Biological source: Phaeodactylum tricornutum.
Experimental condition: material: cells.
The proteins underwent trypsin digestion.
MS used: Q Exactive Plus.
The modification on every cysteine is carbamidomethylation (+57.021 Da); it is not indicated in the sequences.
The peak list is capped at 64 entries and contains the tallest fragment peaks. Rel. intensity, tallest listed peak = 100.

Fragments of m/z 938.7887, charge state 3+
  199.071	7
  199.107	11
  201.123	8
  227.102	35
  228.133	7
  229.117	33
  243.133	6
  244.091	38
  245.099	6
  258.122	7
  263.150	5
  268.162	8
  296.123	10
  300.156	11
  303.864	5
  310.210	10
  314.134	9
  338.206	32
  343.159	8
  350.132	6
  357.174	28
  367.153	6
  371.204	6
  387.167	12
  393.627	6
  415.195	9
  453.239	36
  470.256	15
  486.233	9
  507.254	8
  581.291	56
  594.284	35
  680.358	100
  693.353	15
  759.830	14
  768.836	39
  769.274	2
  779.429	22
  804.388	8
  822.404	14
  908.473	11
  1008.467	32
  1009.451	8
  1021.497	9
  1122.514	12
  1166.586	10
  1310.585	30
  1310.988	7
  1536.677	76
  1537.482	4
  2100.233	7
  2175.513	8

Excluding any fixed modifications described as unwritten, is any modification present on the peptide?
Yes, this peptide has cyclisation to pyroglutamate on the N-terminus.

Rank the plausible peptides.
(-17.03)-QLIDQVVEWALPESTNADEVSCTVK
P(correct): 99%

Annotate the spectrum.
199.107 (int(PE-CO)) | 201.123 (int(TV)) | 227.102 (int(PE)) | 228.133 (int(QV)) | 229.117 (int(ID)) | 244.091 (int(DQ)) | 258.122 (int(WA)) | 296.123 (int(PES-H2O)) | 310.210 (a3) | 314.134 (int(PES)) | 338.206 (b3) | 343.159 (int(DQV)) | 357.174 (int(IDQ)) | 371.204 (int(WAL)) | 387.167 (int(EWA)) | 415.195 (int(VEW)) | 453.239 (b4) | 470.256 (int(LIDQ)) | 486.233 (int(VEWA)) | 507.254 (y4) | 581.291 (b5) | 594.284 (y5) | 680.358 (b6) | 693.353 (y6) | 759.830 (y14-H2O++) | 768.836 (y14++) | 779.429 (b7) | 804.388 (y7-H2O) | 822.404 (y7) | 908.473 (b8) | 1008.467 (y9) | 1009.451 (y18-H2O++) | 1122.514 (y10) | 1310.585 (y12) | 1536.677 (y14)